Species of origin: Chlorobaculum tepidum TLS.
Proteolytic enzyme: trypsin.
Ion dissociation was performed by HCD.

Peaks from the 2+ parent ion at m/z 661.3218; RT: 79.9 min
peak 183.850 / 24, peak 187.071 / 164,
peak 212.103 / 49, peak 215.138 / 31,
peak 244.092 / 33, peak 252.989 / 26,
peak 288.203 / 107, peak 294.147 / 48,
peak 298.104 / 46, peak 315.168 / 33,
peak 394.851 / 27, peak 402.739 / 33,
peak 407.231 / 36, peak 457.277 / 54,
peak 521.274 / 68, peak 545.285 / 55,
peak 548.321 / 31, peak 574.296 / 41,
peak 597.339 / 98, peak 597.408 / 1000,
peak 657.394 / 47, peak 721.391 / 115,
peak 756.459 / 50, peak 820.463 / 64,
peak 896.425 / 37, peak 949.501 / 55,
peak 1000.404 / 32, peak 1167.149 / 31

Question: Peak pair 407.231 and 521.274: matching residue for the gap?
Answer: Measured gap 114.043 versus residue mass 114.043: a match to asparagine (N).

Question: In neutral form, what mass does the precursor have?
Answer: 1320.629 Da = 2 × (m/z − 1.00728).

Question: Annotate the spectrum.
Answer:
294.147,y2
407.231,y3
521.274,y4
721.391,y6
820.463,y7
949.501,y8
187.071,b2
244.092,b3
457.277,y4-CH4SO
657.394,y6-CH4SO
756.459,y7-CH4SO
315.168,int(TVN)

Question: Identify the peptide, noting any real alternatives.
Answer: GEGEEVTVNLM[Oxidation]K (99%)

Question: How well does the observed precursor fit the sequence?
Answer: theoretical_mz=661.3188; error=+4.5 ppm.